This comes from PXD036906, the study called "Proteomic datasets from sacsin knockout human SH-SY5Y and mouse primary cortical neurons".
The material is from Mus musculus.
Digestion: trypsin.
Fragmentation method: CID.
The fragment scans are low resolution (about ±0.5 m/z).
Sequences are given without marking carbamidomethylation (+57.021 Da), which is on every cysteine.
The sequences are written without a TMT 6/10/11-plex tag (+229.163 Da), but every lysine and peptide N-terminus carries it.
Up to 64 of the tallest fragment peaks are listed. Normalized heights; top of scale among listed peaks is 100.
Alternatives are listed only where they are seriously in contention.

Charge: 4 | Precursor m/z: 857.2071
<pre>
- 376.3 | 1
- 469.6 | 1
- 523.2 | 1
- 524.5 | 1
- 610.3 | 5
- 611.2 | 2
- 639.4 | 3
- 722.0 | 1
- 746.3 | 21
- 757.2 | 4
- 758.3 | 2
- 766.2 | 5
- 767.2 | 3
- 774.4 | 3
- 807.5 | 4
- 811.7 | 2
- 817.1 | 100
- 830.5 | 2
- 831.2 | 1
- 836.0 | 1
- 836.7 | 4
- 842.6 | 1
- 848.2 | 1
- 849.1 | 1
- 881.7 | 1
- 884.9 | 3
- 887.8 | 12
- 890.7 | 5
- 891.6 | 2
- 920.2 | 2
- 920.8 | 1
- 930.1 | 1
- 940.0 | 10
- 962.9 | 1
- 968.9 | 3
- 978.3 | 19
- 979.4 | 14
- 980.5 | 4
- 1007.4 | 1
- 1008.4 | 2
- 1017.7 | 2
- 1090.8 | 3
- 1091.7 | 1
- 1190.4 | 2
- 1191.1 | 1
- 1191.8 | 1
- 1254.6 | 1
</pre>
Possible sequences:
#1 YMLEPDPDKRPDIYQVSYFSFK 99%
Mods: only the fixed ones
Monoisotopic mass: 3424.7986 Da
Mass error: +0.2 ppm
Intensity explained: 75%
Backbone bonds with an ion: 6 of 21
Species: Mus musculus
Precursor neutral mass: 3424.799 Da
Residues whose order the peaks leave open: Y1-E4, P5-D6, P7-D8, R10-Y18, S20-K22
Annotated peaks:
610.3 → y3
757.2 → y4
940.0 → y13++
746.3 → y14+++
817.1 → y16+++
887.8 → y18+++
766.2 → b4
978.3 → b6
774.4 → b9++
611.2 → y3 isotope
758.3 → y4 isotope
767.2 → b4 isotope
979.4 → b6 isotope